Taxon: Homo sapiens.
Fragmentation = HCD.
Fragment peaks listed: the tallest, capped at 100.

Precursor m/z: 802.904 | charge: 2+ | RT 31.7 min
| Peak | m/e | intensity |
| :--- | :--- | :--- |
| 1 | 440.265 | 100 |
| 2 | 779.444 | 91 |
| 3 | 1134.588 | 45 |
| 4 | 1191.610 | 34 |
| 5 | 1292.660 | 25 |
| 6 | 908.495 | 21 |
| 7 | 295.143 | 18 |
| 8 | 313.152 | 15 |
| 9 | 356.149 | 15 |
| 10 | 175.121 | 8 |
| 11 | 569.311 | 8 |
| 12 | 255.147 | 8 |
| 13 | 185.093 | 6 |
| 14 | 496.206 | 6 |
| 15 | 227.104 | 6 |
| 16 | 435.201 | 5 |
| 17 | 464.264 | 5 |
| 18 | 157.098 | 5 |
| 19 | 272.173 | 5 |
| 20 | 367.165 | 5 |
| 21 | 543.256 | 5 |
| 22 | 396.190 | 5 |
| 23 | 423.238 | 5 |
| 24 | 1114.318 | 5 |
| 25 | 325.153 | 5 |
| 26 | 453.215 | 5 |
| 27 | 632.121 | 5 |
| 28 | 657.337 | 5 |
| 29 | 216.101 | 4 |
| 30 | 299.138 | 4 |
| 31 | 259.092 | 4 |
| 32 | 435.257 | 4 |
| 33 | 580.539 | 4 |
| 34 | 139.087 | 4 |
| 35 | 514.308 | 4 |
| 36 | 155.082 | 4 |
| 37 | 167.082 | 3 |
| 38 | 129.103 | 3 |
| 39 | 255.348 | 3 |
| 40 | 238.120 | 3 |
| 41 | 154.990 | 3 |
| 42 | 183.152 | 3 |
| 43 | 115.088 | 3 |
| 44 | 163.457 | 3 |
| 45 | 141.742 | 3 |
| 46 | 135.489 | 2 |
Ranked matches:
- PSQTGPEEPLEPAPR [99%]
Modifications: none
Molecular formula: C69H109N19O25
Theoretical neutral mass: 1603.7842 Da
Source protein: Amyloid-beta A4 precursor protein-binding family A member 3 (APBA3, O96018)
Residues: 123-137
Observed mass: 1603.793 Da
Order not shown by the fragments: P1-S2, P6-E7, P9-L10, P12-A13
Interpreted peaks:
int. GP	155.082
a2	157.098
b2-H2O	167.082
y1	175.121
b2	185.093
int. SQ	216.101
int. PE	227.104
y2-NH3	255.147
int. EE	259.092
y2	272.173
b3-H2O	295.143
b3	313.152
int. PEE	356.149
b4-H2O	396.190
y4-NH3	423.238
y4	440.265
b5-H2O	453.215
y5	569.311
y7	779.444
y8	908.495
y10	1134.588
y11	1191.610
y12	1292.660